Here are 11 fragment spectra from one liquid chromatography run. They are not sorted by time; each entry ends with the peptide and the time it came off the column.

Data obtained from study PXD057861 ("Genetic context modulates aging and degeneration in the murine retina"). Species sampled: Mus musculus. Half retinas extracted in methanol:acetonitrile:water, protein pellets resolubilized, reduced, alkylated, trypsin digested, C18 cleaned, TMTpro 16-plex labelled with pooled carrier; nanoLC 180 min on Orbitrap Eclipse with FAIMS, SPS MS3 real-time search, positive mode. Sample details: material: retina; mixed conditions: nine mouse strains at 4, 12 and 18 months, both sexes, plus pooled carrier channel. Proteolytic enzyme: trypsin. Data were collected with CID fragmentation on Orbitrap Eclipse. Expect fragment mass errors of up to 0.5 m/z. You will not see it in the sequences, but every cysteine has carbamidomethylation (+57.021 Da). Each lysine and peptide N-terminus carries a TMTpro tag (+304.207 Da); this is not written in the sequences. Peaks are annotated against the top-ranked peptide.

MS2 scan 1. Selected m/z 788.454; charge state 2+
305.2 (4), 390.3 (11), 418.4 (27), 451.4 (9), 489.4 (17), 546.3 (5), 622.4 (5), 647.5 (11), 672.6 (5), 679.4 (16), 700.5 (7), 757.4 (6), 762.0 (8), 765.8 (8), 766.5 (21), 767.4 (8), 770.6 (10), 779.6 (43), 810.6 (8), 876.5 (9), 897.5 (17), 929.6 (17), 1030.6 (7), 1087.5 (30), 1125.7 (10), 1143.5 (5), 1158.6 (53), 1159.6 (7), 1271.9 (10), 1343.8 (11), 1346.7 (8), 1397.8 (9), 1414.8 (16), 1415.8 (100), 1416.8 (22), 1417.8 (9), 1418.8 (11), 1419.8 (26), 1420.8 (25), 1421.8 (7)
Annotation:
390.3: a1
418.4: b1
451.4: y1
489.4: b2
546.3: b3
622.4: y3
647.5: b4
679.4: y4
766.5: y5
767.4: y5 13C
779.6: precursor-H2O(2+)
810.6: b5
897.5: b6
929.6: y6
1030.6: y7
1087.5: y8
1125.7: b9
1158.6: y9
1159.6: y9 13C
Potential peptides: {"LAGTYSGGNK": "99%"}
RT (min): 54.6

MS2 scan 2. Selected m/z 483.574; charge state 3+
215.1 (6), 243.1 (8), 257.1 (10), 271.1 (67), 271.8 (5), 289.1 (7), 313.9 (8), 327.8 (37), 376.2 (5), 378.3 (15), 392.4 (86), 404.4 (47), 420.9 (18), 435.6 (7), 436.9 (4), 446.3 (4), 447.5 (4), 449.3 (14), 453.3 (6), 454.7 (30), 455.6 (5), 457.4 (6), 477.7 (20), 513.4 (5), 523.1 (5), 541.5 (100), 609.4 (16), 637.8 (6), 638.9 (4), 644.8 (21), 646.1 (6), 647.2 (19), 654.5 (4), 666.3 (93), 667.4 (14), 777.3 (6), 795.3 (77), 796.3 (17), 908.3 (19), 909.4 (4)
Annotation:
215.1: y2-NH3
271.1: b2(2+) or y3-H2O
289.1: y3
327.8: b3(2+)
376.2: a1
392.4: b4(2+)
404.4: b1
420.9: b5(2+)
449.3: y4
454.7: y8(2+)
477.7: precursor-H2O(3+)
513.4: a2
541.5: b2
609.4: y5 or b8(2+)
637.8: b9(2+)
654.5: b3
666.3: y6
667.4: y6 13C
777.3: y7-H2O
795.3: y7
796.3: y7 13C
908.3: y8
909.4: y8 13C
Potential peptides: {"VHLEGCCGGR": "99%"}
RT (min): 33.9

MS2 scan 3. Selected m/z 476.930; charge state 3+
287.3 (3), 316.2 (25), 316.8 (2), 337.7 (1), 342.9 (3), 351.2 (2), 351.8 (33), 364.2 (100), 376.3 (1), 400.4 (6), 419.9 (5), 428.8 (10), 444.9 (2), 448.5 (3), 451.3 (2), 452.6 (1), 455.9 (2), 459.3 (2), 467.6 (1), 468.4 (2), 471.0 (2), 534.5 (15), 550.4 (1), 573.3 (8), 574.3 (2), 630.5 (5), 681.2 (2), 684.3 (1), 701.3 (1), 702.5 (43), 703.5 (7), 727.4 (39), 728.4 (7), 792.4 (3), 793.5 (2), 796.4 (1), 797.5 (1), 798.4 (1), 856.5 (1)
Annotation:
287.3: y5(2+)
351.8: b5(2+)
364.2: y7(2+)
419.9: b7-H2O(2+)
428.8: b7(2+)
448.5: y9(2+)
471.0: precursor-H2O(3+)
534.5: b3
573.3: y5
574.3: y5 13C
630.5: y6
702.5: b5
703.5: b5 13C
727.4: y7
728.4: y7 13C
Potential peptides: {"ATGPAPGPSVDR": "99%"}
RT (min): 39.4

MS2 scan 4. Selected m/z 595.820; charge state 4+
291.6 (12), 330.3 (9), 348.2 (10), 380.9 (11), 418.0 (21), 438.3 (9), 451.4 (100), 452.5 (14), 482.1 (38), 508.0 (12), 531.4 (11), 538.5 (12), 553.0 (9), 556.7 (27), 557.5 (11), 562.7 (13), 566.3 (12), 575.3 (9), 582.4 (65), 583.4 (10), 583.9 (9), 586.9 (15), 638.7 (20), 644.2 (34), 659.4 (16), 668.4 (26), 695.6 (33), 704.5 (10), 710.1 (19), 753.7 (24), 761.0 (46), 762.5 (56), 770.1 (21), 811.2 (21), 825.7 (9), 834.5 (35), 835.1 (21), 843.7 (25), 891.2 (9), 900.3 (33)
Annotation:
451.4: y1
452.5: y1 13C
531.4: b2
553.0: b8-H2O(2+)
582.4: y2
583.4: y2 13C
659.4: b4
695.6: y3
704.5: b11(2+)
710.1: y9(2+)
753.7: y10(2+)
761.0: b12-H2O(2+)
770.1: b12(2+)
811.2: y11(2+)
834.5: b13-H2O(2+)
843.7: b13(2+)
891.2: b14-H2O(2+)
900.3: b14(2+)
Potential peptides: {"IIGATDSCGDLMFLMK": "99%"}
RT (min): 129.3

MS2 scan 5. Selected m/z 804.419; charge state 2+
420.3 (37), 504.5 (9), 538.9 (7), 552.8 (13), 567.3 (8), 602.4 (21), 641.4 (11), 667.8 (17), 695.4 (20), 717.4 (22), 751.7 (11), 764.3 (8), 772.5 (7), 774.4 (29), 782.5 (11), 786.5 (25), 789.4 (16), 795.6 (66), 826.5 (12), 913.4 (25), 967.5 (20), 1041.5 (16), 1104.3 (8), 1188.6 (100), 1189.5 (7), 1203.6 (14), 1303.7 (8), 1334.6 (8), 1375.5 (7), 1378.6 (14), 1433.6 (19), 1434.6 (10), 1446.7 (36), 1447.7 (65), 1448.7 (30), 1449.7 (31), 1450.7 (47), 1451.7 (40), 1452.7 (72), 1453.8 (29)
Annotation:
420.3: b1
552.8: b7(2+)
567.3: b2
602.4: b8(2+)
641.4: y5
667.8: b9(2+)
695.4: b3
717.4: b10(2+)
764.3: b4-H2O
782.5: b4
795.6: precursor-H2O(2+)
826.5: y7
913.4: y8
967.5: b6
1041.5: y9
1188.6: y10
1189.5: y10 13C
1203.6: b8
1334.6: b9
1433.6: b10
1434.6: b10 13C
Potential peptides: {"DFQSGQHVMVR": "99%"}
RT (min): 44.2

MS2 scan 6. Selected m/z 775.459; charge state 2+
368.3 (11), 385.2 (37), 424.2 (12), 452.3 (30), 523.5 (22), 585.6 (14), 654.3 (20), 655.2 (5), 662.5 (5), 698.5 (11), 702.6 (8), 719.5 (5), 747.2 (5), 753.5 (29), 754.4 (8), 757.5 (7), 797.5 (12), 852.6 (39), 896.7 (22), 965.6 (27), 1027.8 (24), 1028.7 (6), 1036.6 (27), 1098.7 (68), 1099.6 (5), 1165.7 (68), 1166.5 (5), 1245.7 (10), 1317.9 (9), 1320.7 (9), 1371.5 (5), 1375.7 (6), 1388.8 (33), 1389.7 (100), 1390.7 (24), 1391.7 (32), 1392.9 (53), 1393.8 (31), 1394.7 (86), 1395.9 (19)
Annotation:
368.3: y3-NH3
385.2: y3
424.2: a1
452.3: b1
523.5: b2
585.6: y5
654.3: b3
655.2: b3 13C
698.5: y6
753.5: b4
754.4: b4 13C
797.5: y7
852.6: b5
896.7: y8
965.6: b6
1027.8: y9
1028.7: y9 13C
1036.6: b7
1098.7: y10
1099.6: y10 13C
1165.7: b8
1166.5: b8 13C
1245.7: b9-NH3
1375.7: b10
Potential peptides: {"FAMVVIAEPLR": "99%"}
RT (min): 114.3

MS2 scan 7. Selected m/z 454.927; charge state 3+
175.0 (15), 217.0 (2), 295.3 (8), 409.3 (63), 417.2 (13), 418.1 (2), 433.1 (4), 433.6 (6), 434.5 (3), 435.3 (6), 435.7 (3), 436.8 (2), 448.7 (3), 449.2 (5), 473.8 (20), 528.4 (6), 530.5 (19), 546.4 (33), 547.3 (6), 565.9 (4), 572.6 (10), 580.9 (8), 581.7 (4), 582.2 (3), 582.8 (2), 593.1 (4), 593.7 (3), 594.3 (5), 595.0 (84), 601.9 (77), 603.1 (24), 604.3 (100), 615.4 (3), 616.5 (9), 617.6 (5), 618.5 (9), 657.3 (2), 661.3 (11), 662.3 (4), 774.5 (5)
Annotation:
175.0: y1
295.3: b2(2+)
409.3: b4(2+)
417.2: y3
418.1: y3 13C
473.8: b5(2+)
530.5: b6(2+)
546.4: y4
547.3: y4 13C
572.6: b2-NH3
595.0: b7(2+)
661.3: y5
662.3: y5 13C
774.5: y6
Potential peptides: {"QRIDELER": "99%"}
RT (min): 38.3

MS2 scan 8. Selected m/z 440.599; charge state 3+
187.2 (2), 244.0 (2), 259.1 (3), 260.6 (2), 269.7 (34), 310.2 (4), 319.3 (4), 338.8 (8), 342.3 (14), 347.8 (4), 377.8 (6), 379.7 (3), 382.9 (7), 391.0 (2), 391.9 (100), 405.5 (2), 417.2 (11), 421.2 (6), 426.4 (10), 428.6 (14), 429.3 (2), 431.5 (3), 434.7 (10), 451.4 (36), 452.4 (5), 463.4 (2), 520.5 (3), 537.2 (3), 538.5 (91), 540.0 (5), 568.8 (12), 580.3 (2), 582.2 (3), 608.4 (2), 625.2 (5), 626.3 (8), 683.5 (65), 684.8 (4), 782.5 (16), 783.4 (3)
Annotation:
269.7: y2(2+)
319.3: y3(2+)
338.8: y4-H2O(2+)
342.3: b4(2+)
347.8: y4(2+)
391.9: b5(2+)
426.4: b6-H2O(2+)
434.7: precursor-H2O(3+)
451.4: y1
452.4: y1 13C
463.4: b2
538.5: y2
608.4: b3-H2O
626.3: b3
683.5: b4
782.5: b5
783.4: b5 13C
Potential peptides: {"ASYGVSK": "99%"}
RT (min): 48.9

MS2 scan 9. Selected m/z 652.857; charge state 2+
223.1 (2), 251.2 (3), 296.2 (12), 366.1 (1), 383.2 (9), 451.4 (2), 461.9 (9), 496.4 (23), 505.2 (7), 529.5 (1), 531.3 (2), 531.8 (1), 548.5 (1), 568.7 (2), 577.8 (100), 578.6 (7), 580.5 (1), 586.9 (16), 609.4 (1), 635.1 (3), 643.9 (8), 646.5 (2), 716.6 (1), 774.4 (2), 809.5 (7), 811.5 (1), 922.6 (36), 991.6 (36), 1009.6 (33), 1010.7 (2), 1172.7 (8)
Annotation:
296.2: y2
383.2: y3
496.4: y4
643.9: precursor-H2O(2+)
646.5: b3
809.5: b4
922.6: b5
991.6: b6-H2O
1009.6: b6
1010.7: b6 13C
1172.7: b7
Potential peptides: {"LIDYLSYN": "99%"}
RT (min): 121.5

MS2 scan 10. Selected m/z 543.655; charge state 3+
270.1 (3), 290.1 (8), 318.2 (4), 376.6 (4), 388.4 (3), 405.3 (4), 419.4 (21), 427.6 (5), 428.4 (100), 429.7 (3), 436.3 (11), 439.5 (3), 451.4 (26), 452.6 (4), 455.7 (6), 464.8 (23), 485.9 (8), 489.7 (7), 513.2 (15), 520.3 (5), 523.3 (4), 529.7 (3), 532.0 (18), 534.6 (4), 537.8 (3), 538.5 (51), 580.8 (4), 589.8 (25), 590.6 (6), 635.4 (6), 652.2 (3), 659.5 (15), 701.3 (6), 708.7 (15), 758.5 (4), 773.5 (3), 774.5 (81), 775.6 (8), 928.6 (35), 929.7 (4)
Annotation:
419.4: y5-H2O(2+)
428.4: y5(2+)
436.3: b6(2+)
451.4: y1
452.6: y1 13C
464.8: b7(2+)
485.9: y6(2+)
538.5: y2
580.8: b9-H2O(2+)
589.8: b9(2+)
659.5: b4
758.5: y4
774.5: b5
775.6: b5 13C
928.6: b7
929.7: b7 13C
Potential peptides: {"AIGIDPGYSK": "99%"}
RT (min): 74.9

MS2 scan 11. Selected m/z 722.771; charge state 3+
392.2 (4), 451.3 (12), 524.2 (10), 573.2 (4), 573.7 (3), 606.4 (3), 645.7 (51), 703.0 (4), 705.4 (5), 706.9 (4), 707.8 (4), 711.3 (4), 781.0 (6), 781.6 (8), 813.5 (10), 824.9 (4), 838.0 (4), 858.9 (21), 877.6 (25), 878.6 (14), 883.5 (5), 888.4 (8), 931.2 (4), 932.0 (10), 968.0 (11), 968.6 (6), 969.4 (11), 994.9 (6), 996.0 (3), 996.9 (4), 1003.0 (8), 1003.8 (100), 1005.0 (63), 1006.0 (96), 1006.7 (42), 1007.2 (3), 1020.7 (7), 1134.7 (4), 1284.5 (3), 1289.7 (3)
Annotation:
392.2: b1
451.3: y1
524.2: y3(2+)
606.4: b3
645.7: y6(2+)
703.0: y7(2+)
781.0: y9(2+)
858.9: b11(2+)
877.6: b6
878.6: b6 13C
883.5: y2
888.4: y11(2+)
1289.7: y6
Potential peptides: {"STIGVDGSVYKK": "99%"}
RT (min): 64.4